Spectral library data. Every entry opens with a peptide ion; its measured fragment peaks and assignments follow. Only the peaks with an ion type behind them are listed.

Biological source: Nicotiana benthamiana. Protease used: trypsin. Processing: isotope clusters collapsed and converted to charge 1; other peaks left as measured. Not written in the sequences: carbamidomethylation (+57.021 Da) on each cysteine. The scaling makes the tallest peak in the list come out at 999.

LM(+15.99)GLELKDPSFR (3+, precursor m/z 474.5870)
1) 1421.748=44 "parent"
2) 1308.661=244 "y_11"
3) 1244.664=202 "y_11-CH4SO"
4) 1161.625=345 "y_10"
5) 1104.604=28 "y_9"
6) 991.519=72 "y_8"
7) 973.509=86 "y_8-H2O"
8) 862.478=160 "y_7"
9) 852.483=51 "b_8-CH4SO"
10) 749.393=190 "y_6"
11) 621.298=251 "y_5"
12) 506.272=999 "y_4"
13) 489.244=29 "y_4-NH3"
14) 447.191=42 "int(M(+15.99)GLE)"
15) 409.219=61 "y_3"
16) 318.148=70 "b_3"
17) 300.155=80 "int(GLE)"
18) 261.127=55 "b_2"
19) 197.128=102 "b_2-CH4SO"
20) 175.119=96 "y_1"
21) 120.081=92 "immonium F"
22) 102.055=39 "immonium E"
Probability correct: 99%

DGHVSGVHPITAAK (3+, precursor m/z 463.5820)
1) 1388.728=473 "parent"
2) 1216.682=202 "y_12"
3) 1079.620=146 "y_11"
4) 652.305=281 "b_7"
5) 600.371=815 "y_6"
6) 553.236=112 "b_6"
7) 490.780=169 "y_10^2+"
8) 395.187=171 "b_8^2+"
9) 390.233=123 "y_4"
10) 381.186=137 "int(GHVS)"
11) 310.114=209 "b_3"
12) 201.123=111 "y_2-NH3"
13) 147.113=361 "y_1"
14) 130.086=244 "y_1-NH3"
15) 129.102=516 "y_1-H2O"
16) 110.071=999 "immonium H"
Probability correct: 99%

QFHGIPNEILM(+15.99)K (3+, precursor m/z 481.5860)
1) 860.456=999 "y_7"
2) 796.454=285 "y_7-CH4SO"
3) 763.406=343 "y_6"
4) 699.400=165 "y_6-CH4SO"
5) 583.297=821 "b_5"
6) 566.270=492 "b_5-NH3"
7) 565.286=226 "b_5-H2O"
8) 555.303=563 "a_5"
9) 520.316=335 "y_4"
10) 470.215=395 "b_4"
11) 456.317=161 "y_4-CH4SO"
12) 453.186=410 "b_4-NH3"
13) 452.201=224 "b_4-H2O"
14) 407.232=761 "y_3"
15) 343.234=185 "y_3-CH4SO"
16) 308.172=166 "int(HGI)"
17) 294.148=430 "y_2"
18) 147.113=837 "y_1"
19) 130.086=421 "y_1-NH3"
20) 129.102=626 "y_1-H2O"
21) 120.081=431 "immonium F"
22) 110.071=169 "immonium H"
23) 102.055=292 "immonium E"
Probability correct: 99%

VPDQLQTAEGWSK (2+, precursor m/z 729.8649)
1) 1458.719=999 "parent"
2) 1359.653=729 "y_12"
3) 1342.629=123 "y_12-NH3"
4) 1262.601=194 "y_11"
5) 1147.578=81 "y_10"
6) 1130.551=41 "y_10-NH3"
7) 1039.505=28 "b_10"
8) 1019.513=160 "y_9"
9) 906.429=195 "y_8"
10) 889.406=78 "y_8-NH3"
11) 778.371=175 "y_7"
12) 677.324=63 "y_6"
13) 606.289=66 "y_5"
14) 582.288=46 "int(PDQLQ)"
15) 553.299=39 "b_5"
16) 525.305=28 "a_5"
17) 477.245=102 "y_4"
18) 454.229=69 "int(PDQL)"
19) 440.214=59 "b_4"
20) 341.145=160 "int(PDQ)"
21) 312.154=48 "b_3"
22) 234.145=123 "y_2"
23) 197.128=62 "b_2"
24) 169.133=62 "a_2"
25) 159.092=62 "immonium W"
26) 147.113=76 "y_1"
27) 129.102=53 "y_1-H2O"
Probability correct: 99%

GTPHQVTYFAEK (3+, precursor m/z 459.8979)
1) 1219.608=629 "y_10"
2) 1122.558=538 "y_9"
3) 985.497=451 "y_8"
4) 968.480=135 "y_8-NH3"
5) 857.438=261 "y_7"
6) 758.368=184 "y_6"
7) 657.322=367 "y_5"
8) 494.262=430 "y_4"
9) 363.177=148 "int(PHQ)"
10) 347.193=198 "y_3"
11) 276.154=180 "y_2"
12) 258.145=226 "y_2-H2O"
13) 159.076=452 "b_2"
14) 147.113=692 "y_1"
15) 136.076=578 "immonium Y"
16) 131.081=777 "a_2"
17) 130.086=283 "y_1-NH3"
18) 129.102=999 "y_1-H2O"
19) 120.081=708 "immonium F"
20) 110.071=393 "immonium H"
21) 102.055=119 "immonium E"
Probability correct: 99%

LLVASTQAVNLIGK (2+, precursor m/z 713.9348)
1) 1313.778=18 "y_13"
2) 1200.693=501 "y_12"
3) 1182.681=66 "y_12-H2O"
4) 1110.655=25 "b_11"
5) 1101.625=771 "y_11"
6) 1084.606=35 "y_11-NH3"
7) 1083.617=24 "y_11-H2O"
8) 1030.588=647 "y_10"
9) 1012.574=49 "y_10-H2O"
10) 997.564=28 "b_10"
11) 943.556=285 "y_9"
12) 925.540=16 "y_9-H2O"
13) 842.508=203 "y_8"
14) 825.484=57 "y_8-NH3"
15) 784.455=22 "b_8"
16) 643.413=144 "y_6"
17) 544.345=181 "y_5"
18) 506.793=24 "y_10-H2O^2+"
19) 430.302=58 "y_4"
20) 398.240=35 "int(AVNL)"
21) 397.280=83 "b_4"
22) 388.181=34 "int(ASTQ)"
23) 369.285=25 "a_4"
24) 326.244=326 "b_3"
25) 317.218=101 "y_3"
26) 284.197=83 "int(LVA)"
27) 258.144=31 "int(VAS)"
28) 227.175=999 "b_2"
29) 213.160=50 "int(LV)"
30) 204.134=303 "y_2"
31) 199.180=601 "a_2"
32) 186.124=23 "y_2-H2O"
33) 185.165=37 "int(LV-CO)"
34) 171.113=94 "int(VA)"
35) 147.113=36 "y_1"
36) 143.118=62 "int(VA-CO)"
37) 130.086=17 "y_1-NH3"
38) 129.102=53 "y_1-H2O"
39) 101.071=28 "immonium Q"
Probability correct: 99%